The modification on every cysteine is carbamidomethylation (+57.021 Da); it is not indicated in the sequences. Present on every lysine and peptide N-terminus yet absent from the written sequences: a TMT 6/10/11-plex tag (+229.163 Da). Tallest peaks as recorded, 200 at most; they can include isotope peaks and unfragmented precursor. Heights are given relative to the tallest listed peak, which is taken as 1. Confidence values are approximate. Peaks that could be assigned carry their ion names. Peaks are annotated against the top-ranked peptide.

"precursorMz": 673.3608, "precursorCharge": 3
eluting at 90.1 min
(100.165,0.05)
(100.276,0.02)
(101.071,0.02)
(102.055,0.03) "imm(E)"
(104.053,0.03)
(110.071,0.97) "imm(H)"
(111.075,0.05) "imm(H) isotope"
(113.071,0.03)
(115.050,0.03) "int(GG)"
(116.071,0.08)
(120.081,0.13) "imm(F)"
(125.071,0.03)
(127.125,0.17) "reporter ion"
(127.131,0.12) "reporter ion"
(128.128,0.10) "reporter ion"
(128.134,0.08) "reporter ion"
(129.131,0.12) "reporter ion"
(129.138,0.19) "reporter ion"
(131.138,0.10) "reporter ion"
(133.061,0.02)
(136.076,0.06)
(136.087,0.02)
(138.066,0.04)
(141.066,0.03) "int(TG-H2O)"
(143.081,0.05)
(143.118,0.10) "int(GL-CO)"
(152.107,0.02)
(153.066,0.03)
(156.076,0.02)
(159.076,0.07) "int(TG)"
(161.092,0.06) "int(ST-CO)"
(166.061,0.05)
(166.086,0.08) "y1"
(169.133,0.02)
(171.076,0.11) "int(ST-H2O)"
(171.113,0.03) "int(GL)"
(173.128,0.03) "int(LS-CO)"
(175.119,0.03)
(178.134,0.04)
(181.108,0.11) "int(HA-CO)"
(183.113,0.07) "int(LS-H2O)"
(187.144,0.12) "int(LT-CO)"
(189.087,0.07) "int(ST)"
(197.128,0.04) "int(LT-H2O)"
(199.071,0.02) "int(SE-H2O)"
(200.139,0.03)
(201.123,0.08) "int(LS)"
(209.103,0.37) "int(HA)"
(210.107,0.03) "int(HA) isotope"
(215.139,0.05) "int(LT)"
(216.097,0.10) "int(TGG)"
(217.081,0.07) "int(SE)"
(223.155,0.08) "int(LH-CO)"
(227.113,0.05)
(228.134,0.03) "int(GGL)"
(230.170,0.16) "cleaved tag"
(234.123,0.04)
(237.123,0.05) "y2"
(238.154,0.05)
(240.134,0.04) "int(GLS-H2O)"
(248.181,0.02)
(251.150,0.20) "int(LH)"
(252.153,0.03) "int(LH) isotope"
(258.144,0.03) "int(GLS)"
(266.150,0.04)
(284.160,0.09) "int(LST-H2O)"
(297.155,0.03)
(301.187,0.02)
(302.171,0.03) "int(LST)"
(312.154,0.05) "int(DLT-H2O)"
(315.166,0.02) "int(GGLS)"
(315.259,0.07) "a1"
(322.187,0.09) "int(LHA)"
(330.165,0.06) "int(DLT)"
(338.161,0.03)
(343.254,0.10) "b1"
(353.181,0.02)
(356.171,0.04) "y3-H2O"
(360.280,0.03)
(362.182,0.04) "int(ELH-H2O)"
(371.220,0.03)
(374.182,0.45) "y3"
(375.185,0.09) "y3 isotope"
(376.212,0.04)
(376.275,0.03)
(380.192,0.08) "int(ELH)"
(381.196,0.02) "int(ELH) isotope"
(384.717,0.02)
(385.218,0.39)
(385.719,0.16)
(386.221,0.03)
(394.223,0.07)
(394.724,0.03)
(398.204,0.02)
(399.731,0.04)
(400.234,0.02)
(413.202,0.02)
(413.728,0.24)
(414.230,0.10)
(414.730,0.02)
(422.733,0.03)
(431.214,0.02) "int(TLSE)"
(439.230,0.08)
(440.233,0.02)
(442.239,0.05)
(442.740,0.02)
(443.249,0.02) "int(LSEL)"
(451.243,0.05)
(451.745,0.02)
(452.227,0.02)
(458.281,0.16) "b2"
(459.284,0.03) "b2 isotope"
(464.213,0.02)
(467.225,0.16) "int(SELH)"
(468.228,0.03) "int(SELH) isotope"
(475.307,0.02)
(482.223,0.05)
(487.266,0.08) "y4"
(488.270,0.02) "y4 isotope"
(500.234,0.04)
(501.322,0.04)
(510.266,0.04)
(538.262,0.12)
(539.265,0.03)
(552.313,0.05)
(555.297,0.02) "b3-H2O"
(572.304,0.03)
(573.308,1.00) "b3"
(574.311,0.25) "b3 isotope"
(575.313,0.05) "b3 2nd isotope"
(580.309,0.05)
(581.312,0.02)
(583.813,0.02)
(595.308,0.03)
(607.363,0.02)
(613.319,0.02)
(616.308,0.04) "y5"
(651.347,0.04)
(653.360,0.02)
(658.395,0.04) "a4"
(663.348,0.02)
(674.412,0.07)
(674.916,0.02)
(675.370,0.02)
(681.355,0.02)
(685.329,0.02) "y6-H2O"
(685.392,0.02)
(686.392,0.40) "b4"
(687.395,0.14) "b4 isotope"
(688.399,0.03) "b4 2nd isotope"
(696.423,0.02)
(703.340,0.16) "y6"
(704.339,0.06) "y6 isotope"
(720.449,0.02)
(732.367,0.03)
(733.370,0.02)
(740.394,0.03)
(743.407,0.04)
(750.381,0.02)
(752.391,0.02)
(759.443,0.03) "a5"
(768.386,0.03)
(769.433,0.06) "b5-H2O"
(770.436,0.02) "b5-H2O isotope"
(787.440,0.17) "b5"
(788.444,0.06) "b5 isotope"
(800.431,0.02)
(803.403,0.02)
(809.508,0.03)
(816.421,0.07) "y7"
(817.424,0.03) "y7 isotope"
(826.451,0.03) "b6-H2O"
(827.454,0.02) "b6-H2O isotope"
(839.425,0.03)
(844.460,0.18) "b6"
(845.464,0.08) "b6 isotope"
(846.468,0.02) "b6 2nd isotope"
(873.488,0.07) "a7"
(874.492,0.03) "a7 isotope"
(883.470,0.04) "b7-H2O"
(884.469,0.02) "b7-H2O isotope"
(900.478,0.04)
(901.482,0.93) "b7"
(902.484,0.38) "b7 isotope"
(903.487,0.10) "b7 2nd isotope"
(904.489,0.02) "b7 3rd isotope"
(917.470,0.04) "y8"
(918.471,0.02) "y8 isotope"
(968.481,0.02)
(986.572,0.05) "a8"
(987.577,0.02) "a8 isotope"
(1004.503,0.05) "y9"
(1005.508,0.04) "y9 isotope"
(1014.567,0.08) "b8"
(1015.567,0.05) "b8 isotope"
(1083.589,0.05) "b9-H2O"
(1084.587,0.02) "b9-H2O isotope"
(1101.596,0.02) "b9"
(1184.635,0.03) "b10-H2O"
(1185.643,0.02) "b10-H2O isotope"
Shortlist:
- IDDLTGGLSTLSELHAF (prob. 0.99)
Chemical formula: C87[13C]4H145N20[15N]O30; Calculated monoisotopic mass: 2017.0571 Da; Precursor mass error: +1.7 ppm; Share of listed intensity explained: 75%; Protein: Hemoglobin subunit alpha-B (LOC109201896, A0A669CYL7); Taxon: Oreochromis niloticus; Observed mass: 2017.061 Da; Order taken from the database: none

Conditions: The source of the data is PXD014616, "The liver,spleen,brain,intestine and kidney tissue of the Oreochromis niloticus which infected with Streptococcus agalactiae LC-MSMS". Sample from Oreochromis niloticus niloticus. The digesting enzyme was trypsin. Fragment spectra were generated by HCD and measured on Q Exactive.